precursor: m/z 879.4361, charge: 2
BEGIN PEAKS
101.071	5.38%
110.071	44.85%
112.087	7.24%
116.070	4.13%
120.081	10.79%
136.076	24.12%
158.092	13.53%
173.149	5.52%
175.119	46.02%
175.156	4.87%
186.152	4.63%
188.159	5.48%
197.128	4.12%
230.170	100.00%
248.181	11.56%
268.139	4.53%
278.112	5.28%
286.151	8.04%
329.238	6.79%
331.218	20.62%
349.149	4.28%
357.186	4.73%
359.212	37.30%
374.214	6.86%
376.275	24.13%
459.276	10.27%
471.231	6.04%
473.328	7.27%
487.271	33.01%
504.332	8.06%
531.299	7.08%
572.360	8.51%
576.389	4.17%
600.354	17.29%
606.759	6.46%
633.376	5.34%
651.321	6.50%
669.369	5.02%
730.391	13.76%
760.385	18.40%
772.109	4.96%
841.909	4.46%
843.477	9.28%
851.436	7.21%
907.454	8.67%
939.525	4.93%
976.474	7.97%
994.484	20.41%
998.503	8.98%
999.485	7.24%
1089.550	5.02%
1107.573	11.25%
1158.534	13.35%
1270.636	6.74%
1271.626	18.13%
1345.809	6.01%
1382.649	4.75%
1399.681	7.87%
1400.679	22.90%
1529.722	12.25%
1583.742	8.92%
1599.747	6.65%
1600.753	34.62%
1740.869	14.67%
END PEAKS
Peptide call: [TMT6plex]-EQLC[Carbamidomethyl]FSLYNAQR
Posterior probability: 0.90
Elemental formula: C74[13C]4H121N20[15N]O23S
Theoretical neutral mass: 1756.8769 Da
Precursor mass error: -11.0 ppm
Explained intensity: 62%
Cleavages seen: 10 of 11
Species: Staphylococcus aureus
Measured neutral mass: 1756.858 Da
Residues whose order the peaks leave open: A10-Q11
Matched peaks:
| m/z | ion |
|---|---|
| 175.119 | y1 |
| 374.214 | y3 |
| 651.321 | y5 |
| 851.436 | y7 |
| 998.503 | y8 |
| 1158.534 | y9 |
| 1271.626 | y10 |
| 1399.681 | y11 |
| 359.212 | b1 |
| 487.271 | b2 |
| 600.354 | b3 |
| 760.385 | b4 |
| 907.454 | b5 |
| 994.484 | b6 |
| 1107.573 | b7 |
| 1270.636 | b8 |
| 158.092 | y1-NH3 |
| 286.151 | y2-NH3 |
| 357.186 | y3-NH3 |
| 471.231 | y4-NH3 |
| 1382.649 | y11-NH3 |
| 976.474 | b6-H2O |
| 1089.550 | b7-H2O |
| 331.218 | a1 |
| 459.276 | a2 |
| 572.360 | a3 |
| 278.112 | internal YN |
| 349.149 | internal YNA |
| 101.071 | immonium Q |
| 112.087 | immonium R-NH3 |
| 120.081 | immonium F |
| 136.076 | immonium Y |
| 230.170 | cleaved tag |

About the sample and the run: Organism: Staphylococcus aureus. Recorded for this sample: tmt mix: ticagrelor doses and temperatures (2D thermal proteome profiling). Proteins were cut into peptides with trypsin. Spectrometer: Q Exactive.